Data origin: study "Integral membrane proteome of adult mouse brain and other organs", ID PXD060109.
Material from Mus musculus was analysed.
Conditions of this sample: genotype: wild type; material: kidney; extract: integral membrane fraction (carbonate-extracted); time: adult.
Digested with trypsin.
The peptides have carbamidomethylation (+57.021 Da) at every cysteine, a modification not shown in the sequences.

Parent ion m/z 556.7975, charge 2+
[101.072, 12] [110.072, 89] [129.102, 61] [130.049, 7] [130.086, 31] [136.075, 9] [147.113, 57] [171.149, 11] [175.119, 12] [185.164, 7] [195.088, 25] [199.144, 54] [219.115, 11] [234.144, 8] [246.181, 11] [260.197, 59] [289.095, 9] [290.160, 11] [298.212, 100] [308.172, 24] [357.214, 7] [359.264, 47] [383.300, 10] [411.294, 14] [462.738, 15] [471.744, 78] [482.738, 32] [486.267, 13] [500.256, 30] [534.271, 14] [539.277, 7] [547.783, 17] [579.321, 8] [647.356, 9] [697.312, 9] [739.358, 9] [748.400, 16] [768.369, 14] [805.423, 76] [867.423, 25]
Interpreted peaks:
m/z 147.11: y1 +K
m/z 246.18: y2 +V
m/z 534.27: y4 +CQ
m/z 647.36: y5 +I
m/z 748.40: y6 +T
m/z 805.42: y7 +G
m/z 471.74: y8 2+ +H
m/z 500.26: y9 2+ +G
m/z 308.17: b3 +LGH
m/z 579.32: b6 +GTI
m/z 739.36: b7 +C
m/z 129.10: y1-H2O
m/z 130.09: y1-NH3
m/z 357.21: y3-NH3
m/z 462.74: y8-H2O 2+
m/z 290.16: b3-H2O
m/z 195.09: int. GH
m/z 289.10: int. CQ
m/z 101.07: Q immonium
m/z 110.07: H immonium
Peptide matches: {"LGHGTICQVK": 0.99}
Modifications: only the fixed ones
Monoisotopic mass: 1111.5808 Da
Precursor error: -0.3 ppm
Cleavages seen: 9 of 9
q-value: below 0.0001
Protein: Unconventional myosin-VIIb (Myo7b, Q99MZ6)
Location: 602-611
Order taken from the database: none